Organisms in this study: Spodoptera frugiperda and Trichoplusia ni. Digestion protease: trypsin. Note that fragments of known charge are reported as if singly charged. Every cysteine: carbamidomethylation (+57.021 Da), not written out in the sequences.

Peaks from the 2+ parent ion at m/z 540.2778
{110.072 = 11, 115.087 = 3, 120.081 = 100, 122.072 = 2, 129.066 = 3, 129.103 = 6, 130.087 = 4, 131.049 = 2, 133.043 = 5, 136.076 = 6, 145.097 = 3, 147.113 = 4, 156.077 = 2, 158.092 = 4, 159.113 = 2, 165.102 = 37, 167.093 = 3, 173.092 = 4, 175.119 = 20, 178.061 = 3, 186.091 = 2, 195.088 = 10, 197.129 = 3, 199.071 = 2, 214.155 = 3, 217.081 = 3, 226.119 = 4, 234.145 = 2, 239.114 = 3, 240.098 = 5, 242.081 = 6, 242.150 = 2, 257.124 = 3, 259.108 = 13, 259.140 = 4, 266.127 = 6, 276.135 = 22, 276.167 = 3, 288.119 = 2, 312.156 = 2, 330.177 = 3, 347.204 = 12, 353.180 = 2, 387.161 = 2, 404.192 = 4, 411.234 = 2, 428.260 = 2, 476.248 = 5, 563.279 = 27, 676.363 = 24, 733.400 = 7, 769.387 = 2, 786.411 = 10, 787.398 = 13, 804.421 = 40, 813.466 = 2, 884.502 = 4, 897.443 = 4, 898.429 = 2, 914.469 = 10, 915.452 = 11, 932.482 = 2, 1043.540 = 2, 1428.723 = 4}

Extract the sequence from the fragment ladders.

The neutral mass is 1078.541 Da for the 2+ precursor at m/z 540.2778.

Beginning at water plus a proton (19.018), read the y ions from the C-terminus:
y1 175.119: +156.101 = R
y2 276.167: +101.048 = T
y3 347.204: +71.037 = A
y4 476.248: +129.044 = E
y5 563.279: +87.031 = S
y6 676.363: +113.084 = L/I
y7 804.421: +128.058 = Q
y8 932.482: +128.061 = Q
Spacing between the final y ion and MH+: 147.07 = F

b ladder, read from the N-terminal end, beginning with a proton (1.007):
b2 276.135: +275.128 = a gap, perhaps F + Q, or K + M(+15.99)
b3 404.192: +128.057 = Q

Sequence matched: FQQLSEATR (theoretical mass 1078.541 Da). The masses do not tell L from I, so that choice is not read from the ladders.

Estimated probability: 99%
Ion assignments: imm. F 120.08; internal-AT-28 145.10; y1-17 158.09; internal-AT 173.09; y1 175.12; internal-SE-18 199.07; internal-QL-28 214.16; internal-SE 217.08; internal-QL 242.15; internal-QQ 257.12; b2-17 259.11; y2-17 259.14; b2 276.14; y2 276.17; internal-SEA 288.12; y3-17 330.18; y3 347.20; b3 404.19; y4 476.25; y5 563.28; y6 676.36; y7-18 786.41; y7-17 787.40; y7 804.42; y8-18 914.47; y8-17 915.45; y8 932.48